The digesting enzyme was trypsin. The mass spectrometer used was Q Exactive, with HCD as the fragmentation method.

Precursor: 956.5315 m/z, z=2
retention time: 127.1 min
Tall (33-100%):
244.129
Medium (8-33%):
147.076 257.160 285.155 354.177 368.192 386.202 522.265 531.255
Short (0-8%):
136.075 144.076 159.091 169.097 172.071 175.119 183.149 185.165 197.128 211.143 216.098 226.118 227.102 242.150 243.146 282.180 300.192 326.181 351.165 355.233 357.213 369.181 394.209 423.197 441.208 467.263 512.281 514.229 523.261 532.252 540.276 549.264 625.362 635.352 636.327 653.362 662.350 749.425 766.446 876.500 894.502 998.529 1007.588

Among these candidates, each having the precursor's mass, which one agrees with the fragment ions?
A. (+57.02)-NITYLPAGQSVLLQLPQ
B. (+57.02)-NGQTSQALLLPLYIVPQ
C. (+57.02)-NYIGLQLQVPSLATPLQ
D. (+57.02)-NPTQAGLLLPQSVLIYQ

(+57.02)-NITYLPAGQSVLLQLPQ, listed as A. The b and y ions that match come to 8 for A, 3 for B, 3 for C and 2 for D.

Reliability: 0.90
Assigned peaks: 147.076 is y1 | 244.129 is y2 | 357.213 is y3 | 172.071 is b1 | 285.155 is b2 | 386.202 is b3 | 549.264 is b4 | 662.350 is b5 | 226.118 is y2-H2O | 227.102 is y2-NH3 | 467.263 is y4-H2O | 1007.588 is y9-H2O | 368.192 is b3-H2O | 531.255 is b4-H2O | 144.076 is a1 | 257.160 is a2 | 169.097 is PA internal | 183.149 is LP-CO internal | 211.143 is LP internal | 216.098 is QS internal | 242.150 is LQ internal | 282.180 is LPA internal | 300.192 is SVL internal | 354.177 is PAGQ internal | 355.233 is LLQ internal | 441.208 is PAGQS internal | 540.276 is PAGQSV internal | 136.075 is imm. Y